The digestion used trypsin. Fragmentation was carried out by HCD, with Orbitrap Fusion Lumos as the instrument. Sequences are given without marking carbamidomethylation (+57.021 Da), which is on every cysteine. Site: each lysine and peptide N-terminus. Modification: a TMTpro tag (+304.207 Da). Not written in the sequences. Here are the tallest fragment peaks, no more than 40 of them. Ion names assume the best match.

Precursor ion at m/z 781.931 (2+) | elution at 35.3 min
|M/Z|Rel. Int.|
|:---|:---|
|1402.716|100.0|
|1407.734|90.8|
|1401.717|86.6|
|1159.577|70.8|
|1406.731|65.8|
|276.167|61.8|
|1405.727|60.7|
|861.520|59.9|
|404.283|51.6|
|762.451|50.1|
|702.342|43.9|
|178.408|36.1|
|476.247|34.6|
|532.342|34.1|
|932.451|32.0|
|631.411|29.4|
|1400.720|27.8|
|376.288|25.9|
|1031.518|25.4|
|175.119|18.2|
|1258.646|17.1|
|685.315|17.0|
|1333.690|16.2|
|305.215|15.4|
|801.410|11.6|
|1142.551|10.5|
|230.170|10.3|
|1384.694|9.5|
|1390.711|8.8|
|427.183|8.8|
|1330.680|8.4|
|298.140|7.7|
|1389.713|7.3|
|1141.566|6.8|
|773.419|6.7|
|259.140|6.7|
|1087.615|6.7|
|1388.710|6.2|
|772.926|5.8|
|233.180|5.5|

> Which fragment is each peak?
y1 at 175.119 | y2-NH3 at 259.140 | y2 at 276.167 | internal PEA at 298.140 | intact tag at 305.215 | a1 at 376.288 | b1 at 404.283 | internal PEAE at 427.183 | y4 at 476.247 | b2 at 532.342 | b3 at 631.411 | y6-NH3 at 685.315 | y6 at 702.342 | b4 at 762.451 | precursor-H2O++ at 772.926 | precursor-NH3++ at 773.419 | y7 at 801.410 | b5 at 861.520 | y8 at 932.451 | y9 at 1031.518 | b7 at 1087.615 | y10-H2O at 1141.566 | y10-NH3 at 1142.551 | y10 at 1159.577

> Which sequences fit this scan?
* VQVMVPEAETR (prob. 0.99)

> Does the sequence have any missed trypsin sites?
It has none.